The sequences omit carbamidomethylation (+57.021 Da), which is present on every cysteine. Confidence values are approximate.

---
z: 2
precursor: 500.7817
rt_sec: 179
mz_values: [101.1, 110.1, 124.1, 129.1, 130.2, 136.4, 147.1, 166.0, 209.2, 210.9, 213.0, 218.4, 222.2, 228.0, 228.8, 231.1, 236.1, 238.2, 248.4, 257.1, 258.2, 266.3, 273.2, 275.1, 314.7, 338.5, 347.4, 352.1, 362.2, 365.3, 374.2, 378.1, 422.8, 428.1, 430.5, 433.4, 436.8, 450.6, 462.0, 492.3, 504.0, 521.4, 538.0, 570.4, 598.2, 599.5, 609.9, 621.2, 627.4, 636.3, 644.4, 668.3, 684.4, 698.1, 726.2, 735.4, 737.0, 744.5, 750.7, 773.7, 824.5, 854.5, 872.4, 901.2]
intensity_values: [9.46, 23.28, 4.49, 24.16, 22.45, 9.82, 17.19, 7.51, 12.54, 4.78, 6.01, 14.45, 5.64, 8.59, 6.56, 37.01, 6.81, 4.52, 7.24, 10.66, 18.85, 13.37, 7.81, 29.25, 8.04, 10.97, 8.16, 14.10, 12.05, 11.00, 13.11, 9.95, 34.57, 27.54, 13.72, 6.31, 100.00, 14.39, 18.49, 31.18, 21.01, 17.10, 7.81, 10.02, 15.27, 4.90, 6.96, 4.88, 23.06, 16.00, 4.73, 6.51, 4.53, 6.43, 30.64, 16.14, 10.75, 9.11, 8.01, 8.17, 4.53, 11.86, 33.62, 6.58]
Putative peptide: KHVDFVQK
Posterior probability: 99%
Chemical formula: C46H73N13O12; Calculated mass: 999.5502 Da; Precursor error: -1.3 ppm; Intensity explained: 43%; Cleavages seen: 7 of 7; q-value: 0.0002
Explained peaks: y1 = 147.1, y2 = 275.1, y3 = 374.2, y4 = 521.4, y5 = 636.3, y6 = 735.4, y7 = 872.4, y7^2 = 436.8, b2 = 266.3, b3 = 365.3, b5 = 627.4, b6 = 726.2, b7 = 854.5, y1-H2O = 129.1, y2-H2O = 257.1, a1 = 101.1, a2 = 238.2, imm(H) = 110.1

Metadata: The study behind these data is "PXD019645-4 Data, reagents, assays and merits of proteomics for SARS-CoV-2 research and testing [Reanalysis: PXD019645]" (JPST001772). Cell lysates digested, fractionated, analysed by LC-MS/MS on an Orbitrap Fusion Lumos. Digestion enzyme: trypsin. MS used: Orbitrap Fusion Lumos. Expect fragment mass errors of up to 0.5 m/z.